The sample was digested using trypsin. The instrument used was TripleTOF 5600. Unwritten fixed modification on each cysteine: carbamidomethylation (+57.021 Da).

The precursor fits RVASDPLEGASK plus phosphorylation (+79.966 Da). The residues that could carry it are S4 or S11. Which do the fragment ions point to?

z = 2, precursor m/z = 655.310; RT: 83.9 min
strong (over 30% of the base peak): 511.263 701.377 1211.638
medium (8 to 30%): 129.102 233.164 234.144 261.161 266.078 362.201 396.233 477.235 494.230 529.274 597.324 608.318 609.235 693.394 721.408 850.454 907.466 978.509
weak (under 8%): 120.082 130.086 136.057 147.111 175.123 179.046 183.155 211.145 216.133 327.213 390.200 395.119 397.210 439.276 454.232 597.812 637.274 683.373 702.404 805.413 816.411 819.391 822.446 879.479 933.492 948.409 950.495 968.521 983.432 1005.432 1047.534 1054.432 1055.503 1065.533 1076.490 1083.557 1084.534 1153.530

The answer is S4, corresponding to RVAS[Phospho]DPLEGASK. It is S4, and not S11, that fits y(2) at 234.144, b(5) at 609.235 and y(7) at 701.377.

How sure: 99%
Peak labels: 129.102 (y(1)-H2O) | 130.086 (y(1)-NH3) | 147.111 (y(1)) | 216.133 (y(2)-H2O) | 234.144 (y(2)) | 327.213 (b(3)) | 362.201 (y(4)) | 396.233 (b(4)-H3PO4) | 454.232 (b(9)-H3PO4 2+) | 511.263 (b(5)-H3PO4) | 608.318 (b(6)-H3PO4) | 609.235 (b(5)) | 683.373 (y(7)-H2O) | 701.377 (y(7)) | 721.408 (b(7)-H3PO4) | 816.411 (y(8)) | 819.391 (b(7)) | 850.454 (b(8)-H3PO4) | 907.466 (b(9)-H3PO4) | 948.409 (b(8)) | 978.509 (b(10)-H3PO4) | 1005.432 (b(9)) | 1054.432 (y(10)) | 1065.533 (b(11)-H3PO4) | 1076.490 (b(10)) | 1153.530 (y(11))